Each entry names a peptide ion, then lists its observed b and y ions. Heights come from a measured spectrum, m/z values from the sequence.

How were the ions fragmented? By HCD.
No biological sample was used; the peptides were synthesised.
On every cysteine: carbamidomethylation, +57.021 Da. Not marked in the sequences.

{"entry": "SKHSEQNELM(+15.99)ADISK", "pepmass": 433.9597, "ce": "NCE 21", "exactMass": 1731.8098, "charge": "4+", "ions": [[147.113, 4, "y1"], [216.134, 3, "b2"], [231.632, 1, "y4^2"], [234.145, 12, "y2"], [267.150, 3, "y5^2"], [285.138, 1, "b5^2"], [314.142, 7, "b8^3"], [340.668, 11, "y6^2"], [347.229, 17, "y3"], [351.837, 5, "b9^3"], [397.210, 5, "y7^2"], [400.849, 18, "b10^3"], [406.188, 13, "b7^2"], [462.256, 19, "y4"], [462.870, 1, "b12^3"], [470.710, 100, "b8^2"], [518.753, 15, "y9^2"], [527.252, 82, "b9^2"], [533.293, 70, "y5"], [569.268, 2, "b5"], [600.769, 14, "b10^2"], [636.288, 2, "b11^2"], [680.328, 39, "y6"], [693.801, 4, "b12^2"], [697.326, 1, "b6"], [750.343, 1, "b13^2"], [793.412, 2, "y7"], [940.412, 2, "b8"]]}

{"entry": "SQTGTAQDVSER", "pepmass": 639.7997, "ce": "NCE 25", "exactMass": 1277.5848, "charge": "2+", "ions": [[175.119, 9, "y1"], [216.098, 95, "b2"], [304.162, 4, "y2"], [317.146, 22, "b3"], [391.194, 26, "y3"], [490.262, 9, "y4"], [532.254, 31, "y10^2"], [546.252, 6, "b6"], [605.289, 22, "y5"], [733.348, 34, "y6"], [804.385, 33, "y7"], [905.432, 17, "y8"], [962.454, 63, "y9"], [1063.501, 100, "y10"]]}

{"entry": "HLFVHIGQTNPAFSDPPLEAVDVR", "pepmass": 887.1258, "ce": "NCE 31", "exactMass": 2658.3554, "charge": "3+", "ions": [[175.119, 8, "y1"], [195.111, 1, "y3^2"], [251.150, 21, "b2"], [274.187, 59, "y2"], [317.677, 2, "b5^2"], [374.219, 1, "b6^2"], [389.214, 3, "y3"], [398.219, 5, "b3"], [402.729, 2, "b7^2"], [449.753, 5, "y8^2"], [466.759, 7, "b8^2"], [488.283, 2, "y4"], [497.287, 10, "b4"], [498.280, 27, "y9^2"], [517.283, 4, "b9^2"], [559.320, 10, "y5"], [574.304, 35, "b10^2"], [622.830, 14, "b11^2"], [634.346, 11, "b5"], [658.349, 12, "b12^2"], [688.362, 7, "y6"], [731.883, 1, "b13^2"], [747.430, 10, "b6"], [775.399, 1, "b14^2"], [801.446, 4, "y7"], [804.452, 2, "b7"], [832.913, 2, "b15^2"], [881.439, 1, "b16^2"], [898.499, 20, "y8"], [932.510, 3, "b8"], [995.552, 100, "y9"], [1033.558, 2, "b9"], [1110.579, 4, "y10"], [1131.579, 1, "y21^2"], [1147.601, 14, "b10"], [1197.611, 7, "y11"], [1315.691, 2, "b12"], [1344.679, 7, "y12"], [1415.717, 2, "y13"], [1462.759, 1, "b13"], [1512.769, 2, "y14"], [1664.818, 4, "b15"]]}

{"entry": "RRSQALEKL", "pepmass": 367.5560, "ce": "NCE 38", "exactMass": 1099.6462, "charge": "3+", "ions": [[132.102, 50, "y1"], [157.108, 9, "b2^2"], [200.624, 13, "b3^2"], [260.197, 10, "y2"], [264.654, 58, "b4^2"], [300.172, 100, "b5^2"], [356.714, 65, "b6^2"], [389.239, 3, "y3"], [400.242, 29, "b3"], [421.236, 65, "b7^2"], [485.283, 18, "b8^2"], [528.300, 15, "b4"], [599.337, 31, "b5"], [712.421, 12, "b6"], [841.464, 6, "b7"]]}

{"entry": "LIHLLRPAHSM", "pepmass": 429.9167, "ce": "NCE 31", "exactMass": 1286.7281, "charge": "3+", "ions": [[150.058, 34, "y1"], [227.175, 12, "b2"], [237.090, 46, "y2"], [364.234, 32, "b3"], [374.149, 9, "y3"], [462.758, 22, "y8^2"], [477.318, 6, "b4"], [531.287, 100, "y9^2"], [542.239, 13, "y5"], [587.829, 15, "y10^2"], [698.340, 9, "y6"], [811.424, 58, "y7"], [914.593, 7, "b8"], [924.508, 60, "y8"]]}

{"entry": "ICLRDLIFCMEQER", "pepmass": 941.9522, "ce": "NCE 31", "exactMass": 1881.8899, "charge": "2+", "ions": [[175.119, 100, "y1"], [274.122, 24, "b2"], [432.220, 45, "y3"], [596.304, 13, "b9^2"], [658.334, 64, "b5"], [805.395, 19, "y12^2"], [852.334, 13, "y6"], [884.502, 51, "b7"], [999.402, 68, "y7"], [1031.571, 20, "b8"], [1112.486, 14, "y8"], [1225.570, 63, "y9"], [1340.597, 42, "y10"], [1451.684, 20, "b11"]]}

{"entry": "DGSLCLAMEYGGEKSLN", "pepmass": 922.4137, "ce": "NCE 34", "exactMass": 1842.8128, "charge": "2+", "ions": [[133.061, 42, "y1"], [173.056, 30, "b2"], [260.088, 100, "b3"], [373.172, 20, "b4"], [461.272, 34, "y4"], [533.202, 8, "b5"], [590.314, 6, "y5"], [647.336, 8, "y6"], [704.357, 13, "y7"], [717.324, 5, "b7"], [867.421, 11, "y8"]]}

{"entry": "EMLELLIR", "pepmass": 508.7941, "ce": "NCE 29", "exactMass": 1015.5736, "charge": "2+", "ions": [[175.119, 24, "y1"], [261.090, 24, "b2"], [288.203, 30, "y2"], [374.174, 5, "b3"], [378.753, 4, "y6^2"], [401.287, 55, "y3"], [444.273, 1, "y7^2"], [503.217, 2, "b4"], [514.371, 90, "y4"], [643.414, 100, "y5"], [756.498, 90, "y6"], [887.538, 4, "y7"]]}